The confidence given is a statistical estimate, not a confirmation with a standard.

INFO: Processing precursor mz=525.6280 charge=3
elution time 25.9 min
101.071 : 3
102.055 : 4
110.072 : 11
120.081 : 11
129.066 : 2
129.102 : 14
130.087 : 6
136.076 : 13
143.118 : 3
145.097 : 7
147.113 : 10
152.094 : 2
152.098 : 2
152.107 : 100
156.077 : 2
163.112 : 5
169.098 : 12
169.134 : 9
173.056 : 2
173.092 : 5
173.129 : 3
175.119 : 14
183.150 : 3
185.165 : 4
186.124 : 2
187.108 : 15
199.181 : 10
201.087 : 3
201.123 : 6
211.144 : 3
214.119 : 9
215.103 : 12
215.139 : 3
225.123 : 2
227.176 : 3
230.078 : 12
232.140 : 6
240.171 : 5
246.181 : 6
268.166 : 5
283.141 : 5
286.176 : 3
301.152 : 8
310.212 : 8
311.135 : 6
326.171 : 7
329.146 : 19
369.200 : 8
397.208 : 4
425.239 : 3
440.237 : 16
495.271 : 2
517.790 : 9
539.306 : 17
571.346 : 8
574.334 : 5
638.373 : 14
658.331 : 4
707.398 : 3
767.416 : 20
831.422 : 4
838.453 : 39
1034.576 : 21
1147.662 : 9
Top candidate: VDGGVIK[Crotonyl]AEVVAHGR 90%
Formula: C69H115N21O21
Calculated monoisotopic mass: 1573.8576 Da
Matched intensity: 52%
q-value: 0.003
Neutral mass: 1573.862 Da
Termini: one end was not made by the enzyme
Residues whose order the peaks leave open: V1-D2
Assignments: y8 at 838.45, y9 at 1034.58, y7 at 767.42, b4 at 329.15, y5 at 539.31, y4 at 440.24, a2 at 187.11, y6 at 638.37, y1 at 175.12, b2 at 215.10, int(DGG) at 230.08, Imm-H at 110.07, y9++ at 517.79, y10 at 1147.66, int(GGV) at 214.12, a4 at 301.15, y3 at 369.20, int(IK[Crotonyl]) at 310.21, b4-H2O at 311.14, y2 at 232.14, y10++ at 574.33, int(AE-CO) at 173.09, int(K[Crotonyl]A) at 268.17, int(K[Crotonyl]A-CO) at 240.17, Imm-E at 102.06, int(K[Crotonyl]AE) at 397.21, int(AE) at 201.09, int(DG) at 173.06

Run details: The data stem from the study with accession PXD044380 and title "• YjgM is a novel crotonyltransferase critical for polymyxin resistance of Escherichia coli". The analysed material came from Escherichia coli. The digest was prepared with trypsin. Measured on Q Exactive (HCD).